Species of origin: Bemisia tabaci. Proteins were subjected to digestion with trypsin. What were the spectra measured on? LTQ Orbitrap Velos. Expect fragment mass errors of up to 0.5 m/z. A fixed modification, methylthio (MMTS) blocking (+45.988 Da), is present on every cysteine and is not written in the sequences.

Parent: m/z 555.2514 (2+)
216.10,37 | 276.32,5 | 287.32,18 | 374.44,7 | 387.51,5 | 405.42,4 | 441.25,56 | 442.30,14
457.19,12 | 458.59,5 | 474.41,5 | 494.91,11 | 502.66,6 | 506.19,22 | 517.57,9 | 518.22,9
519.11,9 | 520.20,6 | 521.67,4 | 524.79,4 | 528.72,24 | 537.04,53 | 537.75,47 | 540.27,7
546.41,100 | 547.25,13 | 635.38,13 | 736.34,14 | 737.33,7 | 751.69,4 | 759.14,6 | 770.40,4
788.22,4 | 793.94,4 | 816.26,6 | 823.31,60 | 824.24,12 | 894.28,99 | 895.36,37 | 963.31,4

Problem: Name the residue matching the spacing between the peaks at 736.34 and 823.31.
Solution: Peak-to-peak difference 86.97; matches serine (S), residue mass 87.03.

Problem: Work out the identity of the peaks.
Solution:
- 276.32: y2 +EK
- 405.42: y3 +E
- 506.19: y4 +T
- 635.38: y5 +E
- 736.34: y6 +T
- 823.31: y7 +S
- 894.28: y8 +A
- 216.10: b2 +SQ
- 287.32: b3 +A
- 963.31: b9
- 457.19: b5-18
- 816.26: b8-18
- 546.41: p-18(2+)
- 737.33: y6 M+1
- 824.24: y7 M+1
- 895.36: y8 M+1

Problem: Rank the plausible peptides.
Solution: SQASTETEEK
Estimated confidence: 0.99

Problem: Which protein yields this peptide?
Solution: Ankyrin-3 (BEMITA_LOCUS6601, A0A9P0AC17), residues 1725 to 1734.

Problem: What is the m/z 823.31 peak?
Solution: The ion y7 gives the peak at m/z 823.31; it corresponds to the last 7 residues (STETEEK), charge 1+.

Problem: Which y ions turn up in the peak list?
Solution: y2, y3, y4, y5, y6, y7 and y8.

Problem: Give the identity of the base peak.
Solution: The ion p-18(2+) accounts for m/z 546.41: the whole peptide after loss of water.